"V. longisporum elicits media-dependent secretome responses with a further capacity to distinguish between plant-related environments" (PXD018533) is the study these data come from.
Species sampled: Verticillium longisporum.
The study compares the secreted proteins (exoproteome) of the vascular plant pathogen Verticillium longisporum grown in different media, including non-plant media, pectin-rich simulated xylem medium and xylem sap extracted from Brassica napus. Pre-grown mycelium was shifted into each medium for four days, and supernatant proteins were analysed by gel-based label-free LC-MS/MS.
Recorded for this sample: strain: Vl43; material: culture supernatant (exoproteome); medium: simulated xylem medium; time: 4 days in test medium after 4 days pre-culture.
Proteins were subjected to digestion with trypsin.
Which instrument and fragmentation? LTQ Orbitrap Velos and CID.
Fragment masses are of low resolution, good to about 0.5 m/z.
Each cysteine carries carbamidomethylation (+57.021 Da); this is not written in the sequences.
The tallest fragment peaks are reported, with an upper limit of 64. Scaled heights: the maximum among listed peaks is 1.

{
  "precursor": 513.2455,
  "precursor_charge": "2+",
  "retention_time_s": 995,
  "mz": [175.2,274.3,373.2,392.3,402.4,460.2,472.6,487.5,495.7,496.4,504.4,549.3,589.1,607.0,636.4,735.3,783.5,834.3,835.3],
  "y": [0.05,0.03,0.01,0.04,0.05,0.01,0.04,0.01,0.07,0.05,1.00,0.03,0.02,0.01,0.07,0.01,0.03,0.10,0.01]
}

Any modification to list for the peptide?
Yes, modified as follows: oxidation on M5.

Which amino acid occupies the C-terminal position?
Arginine [R].

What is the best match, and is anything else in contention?
#1 QNFSM[Oxidation]QVR	secure, 99%

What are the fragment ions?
{"y1": 175.2, "y2": 274.3, "b3-NH3": 373.2, "y6(2+)": 392.3, "y3": 402.4, "p-H2O(2+)": 504.4, "y4": 549.3, "y5": 636.4, "y6": 783.5, "b7-NH3": 834.3, "b7-NH3 iso1": 835.3}

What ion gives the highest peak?
mz=504.4; ion=p-H2O(2+); description=the whole peptide after loss of water

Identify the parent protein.
Uncharacterized protein (HYQ45_008786, A0A8I3ANY3), residues 296 to 303; the same sequence is also encoded elsewhere (other genes: 3).

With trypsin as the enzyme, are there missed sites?
Zero.

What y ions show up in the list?
y1, y2, y3, y4, y5 and y6.